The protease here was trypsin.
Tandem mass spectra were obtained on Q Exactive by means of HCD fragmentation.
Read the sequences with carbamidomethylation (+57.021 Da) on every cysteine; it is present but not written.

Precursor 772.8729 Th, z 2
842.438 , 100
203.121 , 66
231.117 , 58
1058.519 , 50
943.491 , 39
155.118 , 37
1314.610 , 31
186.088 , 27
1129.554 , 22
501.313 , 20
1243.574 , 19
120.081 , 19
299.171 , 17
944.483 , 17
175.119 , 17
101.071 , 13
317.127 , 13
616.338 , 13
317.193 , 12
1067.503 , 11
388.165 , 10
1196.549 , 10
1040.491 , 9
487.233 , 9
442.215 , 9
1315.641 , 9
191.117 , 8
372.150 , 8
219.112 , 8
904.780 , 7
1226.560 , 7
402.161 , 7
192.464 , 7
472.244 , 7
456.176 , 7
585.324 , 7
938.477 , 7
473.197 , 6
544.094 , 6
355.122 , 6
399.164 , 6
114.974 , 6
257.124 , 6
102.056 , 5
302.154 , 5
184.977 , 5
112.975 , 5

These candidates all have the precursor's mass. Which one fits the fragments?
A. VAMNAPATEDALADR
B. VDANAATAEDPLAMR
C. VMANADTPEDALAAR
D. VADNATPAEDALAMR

C; VMANADTPEDALAAR. The counts of b and y ions that match are 6 for A, 1 for B, 14 for C and 2 for D.

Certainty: high, 99%
Explained peaks: E immonium (102.06), y1 (175.12), int. AN (186.09), a2 (203.12), b2 (231.12), int. ANA (257.12), b3 (302.15), int. MAN (317.13), y3 (317.19), int. ANAD (372.15), int. MANA (388.17), b4-17 (399.16), int. NADT (402.16), y9^2 (472.24), b5 (487.23), y5 (501.31), y6 (616.34), y8 (842.44), y9 (943.49), y10-18 (1040.49), y10 (1058.52), y11 (1129.55), y12-17 (1226.56), y12 (1243.57), y13 (1314.61)